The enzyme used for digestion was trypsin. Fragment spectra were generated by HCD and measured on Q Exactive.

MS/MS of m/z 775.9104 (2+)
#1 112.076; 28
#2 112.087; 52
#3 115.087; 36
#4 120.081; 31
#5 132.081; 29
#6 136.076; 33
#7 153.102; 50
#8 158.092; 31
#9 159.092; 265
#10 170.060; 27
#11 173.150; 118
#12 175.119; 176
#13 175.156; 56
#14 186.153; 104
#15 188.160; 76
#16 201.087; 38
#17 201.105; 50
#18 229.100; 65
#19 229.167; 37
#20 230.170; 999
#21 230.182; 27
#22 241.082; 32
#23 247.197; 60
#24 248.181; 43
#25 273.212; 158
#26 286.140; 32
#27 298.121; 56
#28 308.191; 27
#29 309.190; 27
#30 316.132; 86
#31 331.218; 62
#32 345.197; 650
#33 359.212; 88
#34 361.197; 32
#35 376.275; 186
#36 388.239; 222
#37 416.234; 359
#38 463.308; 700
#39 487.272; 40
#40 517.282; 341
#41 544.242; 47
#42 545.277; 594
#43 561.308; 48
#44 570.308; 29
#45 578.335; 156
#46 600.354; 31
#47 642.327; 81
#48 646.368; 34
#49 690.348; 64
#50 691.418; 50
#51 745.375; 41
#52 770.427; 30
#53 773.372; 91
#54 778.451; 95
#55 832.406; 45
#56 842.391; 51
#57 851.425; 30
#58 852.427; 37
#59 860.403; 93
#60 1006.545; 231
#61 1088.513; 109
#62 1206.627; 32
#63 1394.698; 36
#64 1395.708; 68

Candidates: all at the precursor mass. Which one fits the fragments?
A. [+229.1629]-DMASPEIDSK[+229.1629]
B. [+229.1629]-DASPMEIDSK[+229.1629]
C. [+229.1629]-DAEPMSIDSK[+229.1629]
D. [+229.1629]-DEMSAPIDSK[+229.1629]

[+229.1629]-DAEPMSIDSK[+229.1629], option C. Matching the b and y ions to the spectrum gives 8 for A, 9 for B, 14 for C and 8 for D.

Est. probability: 99%
Ions assigned: 201.087 = internal AE, 201.105 = internal PM-CO, 229.100 = internal PM, 230.170 = intact tag, 298.121 = internal PMS-H2O, 316.132 = internal PMS, 345.197 = b1, 376.275 = y1, 388.239 = a2, 416.234 = b2, 463.308 = y2, 517.282 = a3, 544.242 = internal PMSID, 545.277 = b3, 561.308 = y3-NH3, 578.335 = y3, 642.327 = b4, 691.418 = y4, 745.375 = a5, 773.372 = b5, 778.451 = y5, 832.406 = a6, 842.391 = b6-H2O, 860.403 = b6, 1006.545 = y7, 1088.513 = b8, 1206.627 = y9